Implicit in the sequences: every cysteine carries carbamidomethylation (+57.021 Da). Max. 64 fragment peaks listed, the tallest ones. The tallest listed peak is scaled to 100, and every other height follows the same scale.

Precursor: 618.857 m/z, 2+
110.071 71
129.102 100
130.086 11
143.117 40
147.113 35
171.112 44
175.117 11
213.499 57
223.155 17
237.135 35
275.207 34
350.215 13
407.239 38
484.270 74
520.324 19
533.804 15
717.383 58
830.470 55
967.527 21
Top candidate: AVVHIVNNDKK
Match confidence: near certain, 99%
Molecular formula: C54H93N17O16; Matched intensity: 89%; Bond coverage: 6 of 10; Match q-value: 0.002; Stretches of unproven order: A1-V2, V6-D9
Fragment assignments:
  129.102 y1-H2O
  484.270 y8 2+
  110.071 Imm-H
  717.383 y6
  830.470 y7
  171.112 b2
  143.117 a2
  407.239 b4
  147.113 y1
  237.135 int VH
  275.207 y2
  967.527 y8
  520.324 b5
  533.804 y9 2+
  350.215 int VHI
  130.086 y1-NH3

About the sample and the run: Taxon: Dreissena polymorpha. The enzyme used for digestion was trypsin. The mass spectrometer used for acquisition was Q Exactive HF.